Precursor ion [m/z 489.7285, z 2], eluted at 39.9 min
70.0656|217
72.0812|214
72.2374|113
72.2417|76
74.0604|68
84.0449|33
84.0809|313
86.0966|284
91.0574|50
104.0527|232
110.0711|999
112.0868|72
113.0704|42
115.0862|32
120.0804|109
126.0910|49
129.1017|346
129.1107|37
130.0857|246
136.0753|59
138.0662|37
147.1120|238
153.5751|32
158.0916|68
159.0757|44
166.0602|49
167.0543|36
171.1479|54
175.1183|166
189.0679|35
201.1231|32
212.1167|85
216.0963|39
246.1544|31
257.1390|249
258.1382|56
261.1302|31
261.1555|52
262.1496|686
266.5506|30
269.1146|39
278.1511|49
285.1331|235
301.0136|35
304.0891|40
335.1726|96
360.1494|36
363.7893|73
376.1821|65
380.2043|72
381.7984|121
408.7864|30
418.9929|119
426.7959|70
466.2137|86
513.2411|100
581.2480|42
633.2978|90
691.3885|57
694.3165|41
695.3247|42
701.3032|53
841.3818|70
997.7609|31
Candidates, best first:
1. HFLDMGMK, confident, 99%
Mass error: -3.9 ppm | Matched intensity: 53% | Taxon: Nitrospira moscoviensis | Measured neutral mass: 977.442 Da | Residues whose order the peaks leave open: L3-D4
Interpreted peaks:
110.0711 → imm(H)
129.1017 → y1-H2O+
84.0809 → imm(K-NH3)
86.0966 → imm(L/I)
257.1390 → a2+
130.0857 → y1-NH3+
147.1120 → y1+
285.1331 → b2+
104.0527 → imm(M)
120.0804 → imm(F)
513.2411 → b4+
335.1726 → y3+
466.2137 → y4+
380.2043 → b3-H2O+
841.3818 → y7+
376.1821 → internal FLD
701.3032 → b6+
278.1511 → y2+
694.3165 → y6+
189.0679 → internal MG

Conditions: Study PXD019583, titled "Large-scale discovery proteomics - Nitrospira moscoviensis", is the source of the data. Species sampled: Nitrospira moscoviensis. Conditions of this sample: run type: fraction series; strain: M-1; genome: NZ_CP011801.1; material: cells; medium: NOB mineral salts medium with nitrite; setting: membrane bioreactor, steady state; extract: soluble protein fraction, high pH reversed-phase fractionated; fraction: high pH fraction 8. Proteins were digested with trypsin. Data were collected on Q Exactive.